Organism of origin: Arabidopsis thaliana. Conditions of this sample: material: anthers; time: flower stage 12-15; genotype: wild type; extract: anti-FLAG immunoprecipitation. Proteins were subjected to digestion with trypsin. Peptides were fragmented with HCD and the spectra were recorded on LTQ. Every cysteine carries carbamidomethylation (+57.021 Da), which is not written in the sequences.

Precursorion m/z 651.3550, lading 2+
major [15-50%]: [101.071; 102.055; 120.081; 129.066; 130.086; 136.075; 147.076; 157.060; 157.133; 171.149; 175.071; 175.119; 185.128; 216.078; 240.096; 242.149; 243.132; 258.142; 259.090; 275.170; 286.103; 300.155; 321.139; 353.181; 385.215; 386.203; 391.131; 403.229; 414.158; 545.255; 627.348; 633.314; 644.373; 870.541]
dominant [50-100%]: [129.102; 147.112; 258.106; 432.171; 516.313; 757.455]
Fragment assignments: 101.07 (immonium Q), 102.06 (immonium E), 129.10 (y1-H2O), 130.09 (y1-NH3), 147.08 (a2), 147.11 (y1), 157.06 (b2-H2O), 175.07 (b2), 240.10 (int. EQ-H2O), 242.15 (int. QI), 258.11 (int. EQ), 258.14 (y2-NH3), 275.17 (y2), 286.10 (b3-H2O), 386.20 (y3-NH3), 403.23 (y3), 414.16 (b4-H2O), 432.17 (b4), 516.31 (y4), 545.26 (b5), 627.35 (y5-NH3), 644.37 (y5), 757.46 (y6), 870.54 (y7)
Interpretation: SSEQILQIQQK (99%)
Modifications: none; Chemical formula: C55H96N16O20; Share of listed intensity explained: 70%; Precursor neutral mass: 1300.695 Da; Residues the ladder does not order: E3-Q4